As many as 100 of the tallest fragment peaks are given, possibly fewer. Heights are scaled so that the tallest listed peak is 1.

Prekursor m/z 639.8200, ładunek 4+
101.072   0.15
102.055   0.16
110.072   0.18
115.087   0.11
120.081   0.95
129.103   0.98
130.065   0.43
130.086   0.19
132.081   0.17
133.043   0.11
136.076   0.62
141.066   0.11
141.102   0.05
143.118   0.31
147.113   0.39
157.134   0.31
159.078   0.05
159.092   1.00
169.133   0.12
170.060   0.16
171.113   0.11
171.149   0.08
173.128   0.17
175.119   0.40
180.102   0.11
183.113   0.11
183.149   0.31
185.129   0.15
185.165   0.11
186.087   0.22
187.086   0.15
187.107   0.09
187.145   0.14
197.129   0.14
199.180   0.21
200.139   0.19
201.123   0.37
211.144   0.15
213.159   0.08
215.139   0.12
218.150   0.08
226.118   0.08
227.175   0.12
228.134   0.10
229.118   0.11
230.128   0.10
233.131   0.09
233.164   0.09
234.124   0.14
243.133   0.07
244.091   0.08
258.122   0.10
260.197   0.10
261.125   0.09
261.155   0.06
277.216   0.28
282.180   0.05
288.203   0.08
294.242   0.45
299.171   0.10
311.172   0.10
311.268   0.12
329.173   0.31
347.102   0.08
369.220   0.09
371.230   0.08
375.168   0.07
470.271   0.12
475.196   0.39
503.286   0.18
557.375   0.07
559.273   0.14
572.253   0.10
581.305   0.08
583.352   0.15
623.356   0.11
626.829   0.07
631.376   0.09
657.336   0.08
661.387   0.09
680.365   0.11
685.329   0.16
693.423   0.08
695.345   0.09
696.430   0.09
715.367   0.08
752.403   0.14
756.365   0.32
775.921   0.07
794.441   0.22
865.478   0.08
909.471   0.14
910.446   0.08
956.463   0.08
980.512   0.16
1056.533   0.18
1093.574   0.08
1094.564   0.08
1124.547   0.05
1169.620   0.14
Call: KADC[Carbamidomethyl]PIAWANLM[Oxidation]LFDYKDQLK - 99%
Modifications: carbamidomethylation on C4 and oxidation on M12
Elemental formula: C116H178N28O33S2
Monoisotopic mass: 2555.2553 Da
Share of listed intensity explained: 42%
Backbone bonds with an ion: 14 of 20
Source protein: Phosphatidylinositol 4,5-bisphosphate 3-kinase catalytic subunit delta isoform (PIK3CD, O00329)
Protein positions: 413-433
Species: Homo sapiens
Annotated peaks: 159.092 imm. W, 129.103 y1-H2O, 120.081 imm. F, 136.076 imm. Y, 147.113 y1, 475.196 b4, 756.365 b7, 794.441 y6, 130.086 y1-NH3, 200.139 b2, 1056.533 y8, 503.286 y4, 685.329 b6, 101.072 imm. Q, 909.471 y7, 1169.620 y9, 133.043 imm. C(cam), 183.113 b2-NH3, 572.253 b5, 299.171 int. ANL, 260.197 y2, 631.376 y5, 657.336 a6, 371.230 y3-NH3, 715.367 y11 2+, 347.102 int. ADC[Carbamidomethyl], 375.168 int. NLM[Oxidation], 282.180 int. PIA

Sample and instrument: The origin of the sample is Homo sapiens. The proteins underwent trypsin digestion. Which fragmentation method? HCD.